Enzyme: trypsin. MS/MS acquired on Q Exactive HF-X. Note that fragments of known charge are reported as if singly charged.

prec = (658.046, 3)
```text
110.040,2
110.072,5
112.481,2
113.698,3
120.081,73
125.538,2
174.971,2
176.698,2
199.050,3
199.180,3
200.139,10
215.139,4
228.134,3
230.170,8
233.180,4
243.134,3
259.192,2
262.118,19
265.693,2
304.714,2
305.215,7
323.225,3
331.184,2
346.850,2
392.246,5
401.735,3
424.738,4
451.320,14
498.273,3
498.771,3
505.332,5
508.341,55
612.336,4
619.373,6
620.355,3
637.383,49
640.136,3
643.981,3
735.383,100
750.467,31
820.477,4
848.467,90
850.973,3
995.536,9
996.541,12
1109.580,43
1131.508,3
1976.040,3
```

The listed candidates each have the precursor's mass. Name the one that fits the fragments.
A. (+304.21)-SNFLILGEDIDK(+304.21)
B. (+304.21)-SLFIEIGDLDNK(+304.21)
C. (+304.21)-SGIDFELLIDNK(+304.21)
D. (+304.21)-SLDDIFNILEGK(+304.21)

Choice D, (+304.21)-SLDDIFNILEGK(+304.21).

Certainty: 99%
Assignments: 451.320 y1, 508.341 y2, 637.383 y3, 750.467 y4, 619.373 y8++, 392.246 b1, 505.332 b2, 620.355 b3, 735.383 b4, 848.467 b5, 995.536 b6, 1109.580 b7, 820.477 a5, 200.139 internal NI-CO, 215.139 internal LE-CO, 228.134 internal NI, 243.134 internal LE, 262.118 internal FN, 120.081 F immonium, 305.215 cleaved tag